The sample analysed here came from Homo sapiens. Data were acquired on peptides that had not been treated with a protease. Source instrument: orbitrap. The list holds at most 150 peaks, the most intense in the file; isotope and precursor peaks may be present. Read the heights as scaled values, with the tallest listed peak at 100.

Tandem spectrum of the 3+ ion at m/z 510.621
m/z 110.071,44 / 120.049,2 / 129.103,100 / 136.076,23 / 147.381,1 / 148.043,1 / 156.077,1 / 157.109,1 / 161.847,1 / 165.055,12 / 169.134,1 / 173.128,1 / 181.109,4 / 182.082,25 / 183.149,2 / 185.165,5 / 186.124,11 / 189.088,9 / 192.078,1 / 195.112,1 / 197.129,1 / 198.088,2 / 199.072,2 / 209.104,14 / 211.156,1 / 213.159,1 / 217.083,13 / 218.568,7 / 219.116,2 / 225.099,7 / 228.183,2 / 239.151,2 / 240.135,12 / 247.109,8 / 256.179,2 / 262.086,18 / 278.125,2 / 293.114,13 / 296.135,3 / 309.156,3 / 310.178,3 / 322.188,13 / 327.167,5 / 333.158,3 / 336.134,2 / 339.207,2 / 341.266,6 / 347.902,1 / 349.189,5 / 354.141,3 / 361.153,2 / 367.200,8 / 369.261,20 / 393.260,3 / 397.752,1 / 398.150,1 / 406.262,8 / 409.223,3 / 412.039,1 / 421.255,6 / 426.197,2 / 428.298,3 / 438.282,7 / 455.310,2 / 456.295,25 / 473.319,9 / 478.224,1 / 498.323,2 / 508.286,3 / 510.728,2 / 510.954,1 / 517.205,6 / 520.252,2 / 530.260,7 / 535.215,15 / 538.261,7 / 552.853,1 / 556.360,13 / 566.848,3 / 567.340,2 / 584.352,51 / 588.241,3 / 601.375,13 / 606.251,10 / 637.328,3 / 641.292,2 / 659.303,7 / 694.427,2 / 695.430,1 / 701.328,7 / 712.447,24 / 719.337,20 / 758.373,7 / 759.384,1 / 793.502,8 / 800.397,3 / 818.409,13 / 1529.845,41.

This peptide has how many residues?
Its length is 13 residues.

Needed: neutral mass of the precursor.
The expression (m/z − 1.00728) × 3 evaluates to 1528.841 Da.

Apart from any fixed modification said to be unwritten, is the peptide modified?
Nope.

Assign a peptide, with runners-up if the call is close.
RVLSQKVIAHSEY
How sure: almost certain

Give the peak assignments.
- imm. H, 110.07
- imm. Y, 136.08
- int AH-CO, 181.11
- y1, 182.08
- int VL-CO, 185.17
- int SE-CO, 189.09
- int SE-H2O, 199.07
- int AH, 209.10
- int VL, 213.16
- int SE, 217.08
- int HS, 225.10
- a2, 228.18
- b2-NH3, 239.15
- b2, 256.18
- int AHS-H2O, 278.13
- y2-H2O, 293.11
- int AHS, 296.14
- int IAH, 322.19
- int HSE-H2O, 336.13
- a3, 341.27
- int HSE, 354.14
- b3, 369.26
- b7-NH3 2+, 397.75
- b7 2+, 406.26
- int IAHS, 409.22
- int VIAH, 421.26
- a4, 428.30
- b4-H2O, 438.28
- b4, 456.30
- b9 2+, 498.32
- y4-H2O, 517.21
- y4, 535.22
- a5, 556.36
- b10 2+, 566.85
- b5, 584.35
- y5-H2O, 588.24
- y5, 606.25
- y6-H2O, 701.33
- b6, 712.45
- y6, 719.34
- b7-H2O, 793.50
- y7-H2O, 800.40
- y7, 818.41
- precursor, 1529.85
Another precursor seems to contribute: GGM(+15.99)VEYGKY/2 at m/z 510.23, with b3 262.09, y2 310.18, b4 361.15, y3 367.20, y4 530.26, y5 659.30, y6 758.37